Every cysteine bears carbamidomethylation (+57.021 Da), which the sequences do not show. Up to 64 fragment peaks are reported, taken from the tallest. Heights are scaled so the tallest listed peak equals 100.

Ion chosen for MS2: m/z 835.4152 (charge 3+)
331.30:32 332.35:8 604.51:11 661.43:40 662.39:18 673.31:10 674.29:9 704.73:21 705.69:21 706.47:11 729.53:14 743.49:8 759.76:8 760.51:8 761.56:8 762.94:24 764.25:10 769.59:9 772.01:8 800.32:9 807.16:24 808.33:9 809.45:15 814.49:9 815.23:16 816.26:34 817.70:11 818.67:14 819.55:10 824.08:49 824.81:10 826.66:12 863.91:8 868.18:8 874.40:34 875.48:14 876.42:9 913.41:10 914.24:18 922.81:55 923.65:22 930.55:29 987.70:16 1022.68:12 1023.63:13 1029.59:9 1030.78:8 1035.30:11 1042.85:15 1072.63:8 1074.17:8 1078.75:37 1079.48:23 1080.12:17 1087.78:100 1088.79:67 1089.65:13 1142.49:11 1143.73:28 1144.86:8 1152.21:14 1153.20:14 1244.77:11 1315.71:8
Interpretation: TVCVEKNPTLGGTCLNVGCIPSK (prob. 99%)
Elemental formula: C104H178N30O35S3
Error: +0.2 ppm
Cleavages seen: 9 of 22
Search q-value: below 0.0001
Order taken from the database: T1-C3, V4-T9, G11-C14, C19-I20, P21-K23
Assigned peaks: 331.30: y3, 604.51: y5, 661.43: y6, 760.51: y7, 874.40: y8, 987.70: y9, 1072.63: y20^2, 1029.59: b9, 1142.49: b10, 759.76: b14^2, 816.26: b15^2, 922.81: b17^2, 1087.78: b20^2, 743.49: y7-17, 814.49: b7-17, 807.16: b15-18^2, 1078.75: b20-18^2, 662.39: y6 isotope, 875.48: y8 isotope

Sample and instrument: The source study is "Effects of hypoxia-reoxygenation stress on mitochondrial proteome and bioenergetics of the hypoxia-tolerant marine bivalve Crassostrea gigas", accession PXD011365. Species sampled: Magallana gigas. Conditions of this sample: material: gill mitochondria; extract: phosphoprotein-enriched mitochondrial proteins. The proteins were cleaved with trypsin. MS2 resolution: low (0.5 m/z tolerance).